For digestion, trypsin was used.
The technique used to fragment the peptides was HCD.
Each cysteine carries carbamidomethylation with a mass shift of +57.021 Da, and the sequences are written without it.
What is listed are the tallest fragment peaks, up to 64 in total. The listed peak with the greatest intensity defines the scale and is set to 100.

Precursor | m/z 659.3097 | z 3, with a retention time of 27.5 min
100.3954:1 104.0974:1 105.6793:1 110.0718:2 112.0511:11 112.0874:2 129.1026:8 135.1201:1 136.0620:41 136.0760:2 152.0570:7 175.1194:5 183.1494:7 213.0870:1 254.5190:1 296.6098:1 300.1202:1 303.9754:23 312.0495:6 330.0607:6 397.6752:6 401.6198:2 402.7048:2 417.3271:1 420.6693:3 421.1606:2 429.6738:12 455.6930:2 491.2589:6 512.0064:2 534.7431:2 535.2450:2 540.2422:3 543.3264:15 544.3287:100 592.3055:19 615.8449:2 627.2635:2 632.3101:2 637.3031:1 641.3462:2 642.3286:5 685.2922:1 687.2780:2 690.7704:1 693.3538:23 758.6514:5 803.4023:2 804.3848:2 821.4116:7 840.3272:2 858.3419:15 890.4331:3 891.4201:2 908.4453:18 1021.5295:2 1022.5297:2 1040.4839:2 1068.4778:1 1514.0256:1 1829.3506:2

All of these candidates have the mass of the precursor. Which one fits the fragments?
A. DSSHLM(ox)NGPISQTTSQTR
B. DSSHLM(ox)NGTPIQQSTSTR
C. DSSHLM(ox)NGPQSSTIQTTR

A, which is DSSHLM(ox)NGPISQTTSQTR.

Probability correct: 99%
Peak assignments:
693.35,y6
592.31,y5
908.45,y8
858.34,b8
429.67,b8 2+
821.41,y7
491.26,y4
175.12,y1
540.24,b5
890.43,y8-H2O
420.67,b8-H2O 2+
687.28,b6
535.25,b10 2+ isotope
112.09,R-NH3 immonium
840.33,b8-H2O
804.38,y7-NH3
1022.53,y9 isotope
110.07,H immonium
803.40,y7-H2O
421.16,b8-NH3 2+
534.74,b10 2+
891.42,y8-NH3
1021.53,y9
1040.48,a10
1068.48,b10